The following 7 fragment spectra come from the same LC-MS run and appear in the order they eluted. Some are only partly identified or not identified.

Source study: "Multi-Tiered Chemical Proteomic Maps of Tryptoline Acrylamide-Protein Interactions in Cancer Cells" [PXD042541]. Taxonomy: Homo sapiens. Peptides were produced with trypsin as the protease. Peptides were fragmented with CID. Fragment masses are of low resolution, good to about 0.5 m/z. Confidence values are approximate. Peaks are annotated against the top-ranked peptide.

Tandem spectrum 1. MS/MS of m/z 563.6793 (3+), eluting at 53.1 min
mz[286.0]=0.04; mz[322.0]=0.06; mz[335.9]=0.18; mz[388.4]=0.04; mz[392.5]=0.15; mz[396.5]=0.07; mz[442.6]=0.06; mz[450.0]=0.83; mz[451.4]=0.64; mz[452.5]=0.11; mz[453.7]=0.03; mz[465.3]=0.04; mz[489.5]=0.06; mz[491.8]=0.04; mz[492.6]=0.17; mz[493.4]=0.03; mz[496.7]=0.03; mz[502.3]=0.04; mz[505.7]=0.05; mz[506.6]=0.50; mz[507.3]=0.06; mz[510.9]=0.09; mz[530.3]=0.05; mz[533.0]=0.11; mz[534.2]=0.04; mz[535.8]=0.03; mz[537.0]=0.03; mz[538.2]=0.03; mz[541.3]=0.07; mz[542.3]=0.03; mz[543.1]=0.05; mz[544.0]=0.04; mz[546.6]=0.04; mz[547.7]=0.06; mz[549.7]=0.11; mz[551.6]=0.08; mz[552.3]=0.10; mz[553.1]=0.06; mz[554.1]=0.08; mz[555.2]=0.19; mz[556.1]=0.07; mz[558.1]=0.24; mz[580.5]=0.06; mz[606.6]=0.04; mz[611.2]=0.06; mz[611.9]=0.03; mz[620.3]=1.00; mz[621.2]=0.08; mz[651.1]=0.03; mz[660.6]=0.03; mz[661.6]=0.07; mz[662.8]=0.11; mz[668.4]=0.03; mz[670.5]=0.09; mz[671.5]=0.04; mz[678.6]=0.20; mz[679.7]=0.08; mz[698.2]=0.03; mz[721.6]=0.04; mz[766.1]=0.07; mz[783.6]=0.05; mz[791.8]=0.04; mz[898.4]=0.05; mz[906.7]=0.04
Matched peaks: 335.9 is b3 2+; 392.5 is b4 2+; 450.0 is b5 2+; 451.4 is y1; 452.5 is y1 M+1; 506.6 is b6 2+; 558.1 is parent-H2O 3+; 620.3 is b8 2+; 670.5 is b3; 671.5 is b3 M+1; 678.6 is y3; 679.7 is y3 M+1; 783.6 is b4; 906.7 is y5
Possible peptides:
1. [TMTpro]-HEVIN[Deamidated]INLK[TMTpro]: firm

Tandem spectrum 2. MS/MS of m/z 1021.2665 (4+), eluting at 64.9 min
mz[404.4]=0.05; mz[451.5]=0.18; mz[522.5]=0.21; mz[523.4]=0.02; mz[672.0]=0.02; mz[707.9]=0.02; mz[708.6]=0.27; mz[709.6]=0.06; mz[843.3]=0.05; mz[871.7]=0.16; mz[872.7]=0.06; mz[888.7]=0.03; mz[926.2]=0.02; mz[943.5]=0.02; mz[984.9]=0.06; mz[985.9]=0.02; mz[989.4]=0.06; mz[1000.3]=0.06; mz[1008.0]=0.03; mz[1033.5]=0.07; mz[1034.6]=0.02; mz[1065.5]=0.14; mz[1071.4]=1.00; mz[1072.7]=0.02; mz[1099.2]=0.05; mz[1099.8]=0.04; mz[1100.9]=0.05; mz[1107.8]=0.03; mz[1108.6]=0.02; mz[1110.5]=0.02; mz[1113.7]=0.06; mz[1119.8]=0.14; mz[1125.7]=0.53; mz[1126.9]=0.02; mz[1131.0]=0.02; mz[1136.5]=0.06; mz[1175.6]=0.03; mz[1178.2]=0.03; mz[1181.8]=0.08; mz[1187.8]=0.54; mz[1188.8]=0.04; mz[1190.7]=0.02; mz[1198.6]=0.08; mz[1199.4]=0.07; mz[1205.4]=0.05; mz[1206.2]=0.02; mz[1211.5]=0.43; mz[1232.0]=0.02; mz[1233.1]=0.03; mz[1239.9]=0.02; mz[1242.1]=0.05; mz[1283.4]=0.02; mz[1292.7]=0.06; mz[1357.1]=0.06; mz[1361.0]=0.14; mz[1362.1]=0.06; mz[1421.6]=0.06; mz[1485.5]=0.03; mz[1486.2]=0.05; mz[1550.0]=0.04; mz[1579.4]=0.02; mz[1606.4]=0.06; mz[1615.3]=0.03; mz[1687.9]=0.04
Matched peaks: 404.4 is b1; 451.5 is y1; 522.5 is y2; 523.4 is y2 M+1; 708.6 is y3; 709.6 is y3 M+1; 871.7 is y4; 872.7 is y4 M+1; 888.7 is b6; 1099.8 is b18 2+; 1361.0 is b10; 1550.0 is b26 2+; 1606.4 is b27 2+; 1687.9 is b28 2+
Possible peptides:
1. [TMTpro]-VPNSSVNQTEPQVSSSHN[Deamidated]PTSTEEQQLYWAK[TMTpro]: speculative
2. [TMTpro]-VPNSSVN[Deamidated]QTEPQVSSSHNPTSTEEQQLYWAK[TMTpro]: speculative
3. [TMTpro]-VPNSSVNQ[Deamidated]TEPQVSSSHNPTSTEEQQLYWAK[TMTpro]: speculative
4. [TMTpro]-VPNSSVNQTEPQ[Deamidated]VSSSHNPTSTEEQQLYWAK[TMTpro]: speculative

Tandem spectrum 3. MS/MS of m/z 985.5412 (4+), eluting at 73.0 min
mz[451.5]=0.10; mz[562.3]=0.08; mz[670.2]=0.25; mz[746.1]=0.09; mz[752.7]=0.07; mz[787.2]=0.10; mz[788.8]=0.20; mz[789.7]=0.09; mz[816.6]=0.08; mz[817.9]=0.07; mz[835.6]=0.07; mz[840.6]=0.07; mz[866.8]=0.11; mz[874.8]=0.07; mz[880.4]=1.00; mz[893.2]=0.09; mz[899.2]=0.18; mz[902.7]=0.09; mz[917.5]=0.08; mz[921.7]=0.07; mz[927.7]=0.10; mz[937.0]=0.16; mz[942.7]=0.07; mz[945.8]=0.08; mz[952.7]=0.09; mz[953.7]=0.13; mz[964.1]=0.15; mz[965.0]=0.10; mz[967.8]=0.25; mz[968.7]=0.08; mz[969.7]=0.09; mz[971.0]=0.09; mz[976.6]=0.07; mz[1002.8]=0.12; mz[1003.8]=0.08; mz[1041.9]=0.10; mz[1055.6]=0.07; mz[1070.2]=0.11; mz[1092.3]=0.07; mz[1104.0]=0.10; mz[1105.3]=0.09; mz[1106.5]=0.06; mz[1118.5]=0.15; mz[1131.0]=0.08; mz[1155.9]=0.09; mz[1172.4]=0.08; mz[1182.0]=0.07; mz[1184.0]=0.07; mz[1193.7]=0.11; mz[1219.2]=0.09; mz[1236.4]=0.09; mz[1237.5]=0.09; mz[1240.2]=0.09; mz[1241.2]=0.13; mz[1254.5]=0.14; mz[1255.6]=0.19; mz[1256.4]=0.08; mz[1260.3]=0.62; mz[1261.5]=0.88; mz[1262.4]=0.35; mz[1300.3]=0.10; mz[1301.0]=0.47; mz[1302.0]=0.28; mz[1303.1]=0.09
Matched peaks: 562.3 is b5 2+; 670.2 is b7 2+; 787.2 is b9 2+; 816.6 is y7; 899.2 is b17 3+; 927.7 is y8-H2O; 945.8 is y8; 1002.8 is y9; 1003.8 is y9 M+1; 1118.5 is b12 2+; 1131.0 is y10; 1261.5 is b15 2+; 1300.3 is y21 2+; 1301.0 is y12; 1302.0 is y12 M+1
Possible peptides:
1. [TMTpro]-K[TMTpro]SGLQTDYATEK[TMTpro]ESADGLQGETQLLVSR selected as M+2: good

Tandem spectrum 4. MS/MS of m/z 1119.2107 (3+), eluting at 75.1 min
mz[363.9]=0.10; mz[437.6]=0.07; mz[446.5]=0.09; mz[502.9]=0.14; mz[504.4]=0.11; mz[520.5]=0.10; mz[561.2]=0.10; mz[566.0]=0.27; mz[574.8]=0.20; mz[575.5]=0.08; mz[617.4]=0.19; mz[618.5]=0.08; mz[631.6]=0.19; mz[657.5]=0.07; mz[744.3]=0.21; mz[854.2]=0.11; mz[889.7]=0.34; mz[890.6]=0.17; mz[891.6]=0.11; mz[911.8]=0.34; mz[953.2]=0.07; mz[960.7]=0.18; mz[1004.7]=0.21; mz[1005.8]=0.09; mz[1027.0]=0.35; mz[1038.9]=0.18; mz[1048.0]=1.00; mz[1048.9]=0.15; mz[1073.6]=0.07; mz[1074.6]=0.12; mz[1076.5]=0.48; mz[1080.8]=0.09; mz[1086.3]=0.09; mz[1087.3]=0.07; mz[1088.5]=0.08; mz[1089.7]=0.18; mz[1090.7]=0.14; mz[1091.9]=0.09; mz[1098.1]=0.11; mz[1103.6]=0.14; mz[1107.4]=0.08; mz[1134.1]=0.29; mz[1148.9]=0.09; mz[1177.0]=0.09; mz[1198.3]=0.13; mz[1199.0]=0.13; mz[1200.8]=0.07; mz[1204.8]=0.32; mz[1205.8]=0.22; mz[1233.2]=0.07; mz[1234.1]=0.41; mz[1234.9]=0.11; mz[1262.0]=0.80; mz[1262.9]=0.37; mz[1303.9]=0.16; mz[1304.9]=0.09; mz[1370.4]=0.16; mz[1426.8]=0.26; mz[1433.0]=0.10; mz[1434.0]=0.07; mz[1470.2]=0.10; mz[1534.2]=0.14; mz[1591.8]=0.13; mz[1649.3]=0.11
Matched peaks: 437.6 is b6-H2O 2+; 446.5 is b6 2+; 504.4 is y5; 520.5 is b3; 617.4 is y6; 618.5 is y6 M+1; 631.6 is b10 2+; 657.5 is b4; 889.7 is y9; 890.6 is y9 M+1; 911.8 is b15 2+; 960.7 is y10; 1004.7 is b7; 1005.8 is b7 M+1; 1027.0 is b17 2+; 1048.0 is y20 2+; 1073.6 is b8-H2O; 1076.5 is b18 2+; 1089.7 is y11; 1090.7 is y11 M+1; 1148.9 is b9; 1177.0 is y23 2+; 1199.0 is b20 2+; 1204.8 is y12; 1205.8 is y12 M+1; 1233.2 is y24 2+; 1234.1 is b21 2+; 1262.0 is b10; 1303.9 is y13; 1304.9 is y13 M+1; 1370.4 is b24 2+; 1426.8 is b25 2+; 1433.0 is y14; 1434.0 is y14 M+1
Possible peptides:
1. [TMTpro]-SGAHSFISGLPQ[Deamidated]GYDTEVDEAGSQLSGGQR: good

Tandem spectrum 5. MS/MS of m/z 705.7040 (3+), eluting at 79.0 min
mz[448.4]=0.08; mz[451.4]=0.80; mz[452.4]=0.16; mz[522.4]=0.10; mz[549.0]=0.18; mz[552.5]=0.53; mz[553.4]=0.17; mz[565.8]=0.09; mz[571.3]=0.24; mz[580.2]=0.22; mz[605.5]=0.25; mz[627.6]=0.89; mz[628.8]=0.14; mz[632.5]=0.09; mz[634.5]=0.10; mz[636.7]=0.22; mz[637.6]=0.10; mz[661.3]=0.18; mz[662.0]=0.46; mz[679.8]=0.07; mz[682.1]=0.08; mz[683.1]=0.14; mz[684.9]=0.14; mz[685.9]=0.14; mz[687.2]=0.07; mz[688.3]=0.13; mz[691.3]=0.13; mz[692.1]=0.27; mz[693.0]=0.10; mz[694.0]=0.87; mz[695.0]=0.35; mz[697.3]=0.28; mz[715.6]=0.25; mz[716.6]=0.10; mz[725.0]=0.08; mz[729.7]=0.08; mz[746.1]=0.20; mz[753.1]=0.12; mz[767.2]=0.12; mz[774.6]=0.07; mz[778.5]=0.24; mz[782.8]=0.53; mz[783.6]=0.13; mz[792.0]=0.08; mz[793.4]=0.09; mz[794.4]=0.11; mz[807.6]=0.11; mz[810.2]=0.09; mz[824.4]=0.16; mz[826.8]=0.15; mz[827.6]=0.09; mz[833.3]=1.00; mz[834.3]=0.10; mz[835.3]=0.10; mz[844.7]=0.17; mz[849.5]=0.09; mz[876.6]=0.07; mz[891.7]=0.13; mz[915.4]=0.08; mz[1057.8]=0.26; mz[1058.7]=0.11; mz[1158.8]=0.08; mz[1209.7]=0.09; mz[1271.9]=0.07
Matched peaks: 451.4 is y1; 452.4 is y1 M+1; 522.4 is b2; 552.5 is y2; 553.4 is y2 M+1; 580.2 is b8 2+; 627.6 is b9-H2O 2+; 636.7 is b9 2+; 692.1 is b10-H2O 2+; 715.6 is y3; 716.6 is y3 M+1; 782.8 is b11 2+; 807.6 is b5; 833.3 is b12 2+; 844.7 is y4; 876.6 is b6-H2O; 1057.8 is b7; 1158.8 is b8; 1271.9 is b9
Possible peptides:
1. [TMTpro]-GC[Carbamidomethyl]N[Deamidated]GLSYTLEYTK[TMTpro]: firm

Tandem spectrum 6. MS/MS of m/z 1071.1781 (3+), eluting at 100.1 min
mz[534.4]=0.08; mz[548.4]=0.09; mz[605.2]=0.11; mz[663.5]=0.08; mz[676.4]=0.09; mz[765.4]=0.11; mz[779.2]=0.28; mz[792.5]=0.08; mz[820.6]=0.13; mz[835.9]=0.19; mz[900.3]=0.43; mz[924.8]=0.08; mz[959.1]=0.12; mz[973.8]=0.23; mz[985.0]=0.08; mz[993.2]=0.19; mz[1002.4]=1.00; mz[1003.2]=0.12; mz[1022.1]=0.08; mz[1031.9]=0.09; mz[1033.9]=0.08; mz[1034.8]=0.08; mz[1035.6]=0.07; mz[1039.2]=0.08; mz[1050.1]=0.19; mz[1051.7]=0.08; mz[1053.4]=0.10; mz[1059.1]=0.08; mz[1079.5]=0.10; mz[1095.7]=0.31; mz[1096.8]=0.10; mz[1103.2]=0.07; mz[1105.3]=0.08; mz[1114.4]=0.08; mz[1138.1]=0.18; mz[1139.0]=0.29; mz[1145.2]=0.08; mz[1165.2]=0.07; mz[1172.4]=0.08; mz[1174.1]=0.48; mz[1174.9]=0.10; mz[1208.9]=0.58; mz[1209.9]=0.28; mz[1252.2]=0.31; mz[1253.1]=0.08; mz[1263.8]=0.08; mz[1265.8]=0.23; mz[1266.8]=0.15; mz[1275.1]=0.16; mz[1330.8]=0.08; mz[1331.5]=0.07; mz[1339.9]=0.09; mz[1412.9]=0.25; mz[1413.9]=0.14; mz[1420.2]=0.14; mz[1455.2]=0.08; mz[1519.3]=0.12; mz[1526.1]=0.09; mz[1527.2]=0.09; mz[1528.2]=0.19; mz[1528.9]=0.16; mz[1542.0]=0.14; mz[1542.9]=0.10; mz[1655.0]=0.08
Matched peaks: 534.4 is y4; 548.4 is b3; 605.2 is y9 2+; 663.5 is y5; 792.5 is y6; 820.6 is b7; 900.3 is b16 2+; 1002.4 is y17 2+; 1079.5 is y8; 1114.4 is y19-H2O 2+; 1208.9 is y9; 1265.8 is y10; 1266.8 is y10 M+1; 1330.8 is b23-H2O 2+; 1339.9 is b23 2+; 1412.9 is y11; 1413.9 is y11 M+1; 1519.3 is b26 2+; 1542.0 is y12; 1542.9 is y12 M+1; 1655.0 is y13
Possible peptides:
1. [TMTpro]-GSVGAGSFQ[Deamidated]LPGGHLEFGETWEEC[Carbamidomethyl]AQR: fair

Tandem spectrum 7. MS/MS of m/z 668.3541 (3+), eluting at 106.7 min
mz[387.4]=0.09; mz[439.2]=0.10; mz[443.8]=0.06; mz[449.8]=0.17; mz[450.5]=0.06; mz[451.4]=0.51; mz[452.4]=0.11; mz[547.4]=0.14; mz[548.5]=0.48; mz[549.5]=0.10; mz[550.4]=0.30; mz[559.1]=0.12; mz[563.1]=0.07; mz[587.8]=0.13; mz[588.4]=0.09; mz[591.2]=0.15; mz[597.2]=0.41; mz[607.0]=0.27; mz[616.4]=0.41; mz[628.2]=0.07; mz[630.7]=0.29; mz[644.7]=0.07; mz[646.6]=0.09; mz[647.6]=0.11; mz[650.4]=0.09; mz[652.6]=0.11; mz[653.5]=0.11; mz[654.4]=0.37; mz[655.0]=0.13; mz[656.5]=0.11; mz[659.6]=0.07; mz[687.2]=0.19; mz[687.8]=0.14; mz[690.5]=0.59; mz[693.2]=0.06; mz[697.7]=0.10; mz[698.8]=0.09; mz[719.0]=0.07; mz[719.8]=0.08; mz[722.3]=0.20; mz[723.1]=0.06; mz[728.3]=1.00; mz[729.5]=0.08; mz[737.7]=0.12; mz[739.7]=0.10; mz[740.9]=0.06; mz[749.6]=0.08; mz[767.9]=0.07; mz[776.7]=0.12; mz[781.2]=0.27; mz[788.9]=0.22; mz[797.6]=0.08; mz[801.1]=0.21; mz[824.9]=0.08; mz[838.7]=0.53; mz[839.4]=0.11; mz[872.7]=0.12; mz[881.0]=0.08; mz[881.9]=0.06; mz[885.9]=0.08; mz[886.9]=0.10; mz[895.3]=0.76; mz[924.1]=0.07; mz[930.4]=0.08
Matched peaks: 451.4 is y1; 452.4 is y1 M+1; 563.1 is y6 2+; 588.4 is y2; 597.2 is y12 3+; 644.7 is y7 2+; 737.7 is y9 2+; 767.9 is b13-H2O 2+; 781.2 is y10 2+; 838.7 is y11 2+; 895.3 is y12 2+
Possible peptides:
1. DVLDSEGYLLFYHK[TMTpro]: firm